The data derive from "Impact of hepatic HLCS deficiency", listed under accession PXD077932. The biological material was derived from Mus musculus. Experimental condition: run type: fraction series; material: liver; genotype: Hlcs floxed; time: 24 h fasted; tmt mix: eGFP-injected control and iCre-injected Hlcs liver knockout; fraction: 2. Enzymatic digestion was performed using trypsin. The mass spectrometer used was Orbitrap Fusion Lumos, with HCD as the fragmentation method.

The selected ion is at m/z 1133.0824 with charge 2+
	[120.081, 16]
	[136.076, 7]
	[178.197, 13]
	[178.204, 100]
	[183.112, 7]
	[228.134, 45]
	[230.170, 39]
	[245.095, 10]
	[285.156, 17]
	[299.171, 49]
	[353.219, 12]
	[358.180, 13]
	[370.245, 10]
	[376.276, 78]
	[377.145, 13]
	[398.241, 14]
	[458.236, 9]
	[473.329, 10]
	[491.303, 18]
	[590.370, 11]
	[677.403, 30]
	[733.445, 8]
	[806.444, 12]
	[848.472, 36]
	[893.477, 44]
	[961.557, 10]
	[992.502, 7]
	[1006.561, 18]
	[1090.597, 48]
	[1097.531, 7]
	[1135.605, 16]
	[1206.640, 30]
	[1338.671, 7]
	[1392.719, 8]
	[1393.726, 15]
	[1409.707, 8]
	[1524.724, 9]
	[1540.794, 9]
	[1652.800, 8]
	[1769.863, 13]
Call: LNAVVNDFWAEISESVDK[TMT6plex] 99%
Modified residues: a TMT 6/10/11-plex tag on K18; Error: -1.1 ppm; Explained intensity: 56%; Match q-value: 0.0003; Protein's organism: Mus musculus
Fragment ions:
| m/z | ion |
|---|---|
| 376.276 | y1 +K[TMT6plex] |
| 491.303 | y2 +D |
| 590.370 | y3 +V |
| 677.403 | y4 +S |
| 806.444 | y5 +E |
| 893.477 | y6 +S |
| 1006.561 | y7 +I |
| 1135.605 | y8 +E |
| 1206.640 | y9 +A |
| 1392.719 | y10 +W |
| 228.134 | b2 +LN |
| 299.171 | b3 +A |
| 398.241 | b4 +V |
| 370.245 | a4 |
| 285.156 | int(NAV) |
| 377.145 | int(NDF) |
| 120.081 | imm F |
| 230.170 | tag ion |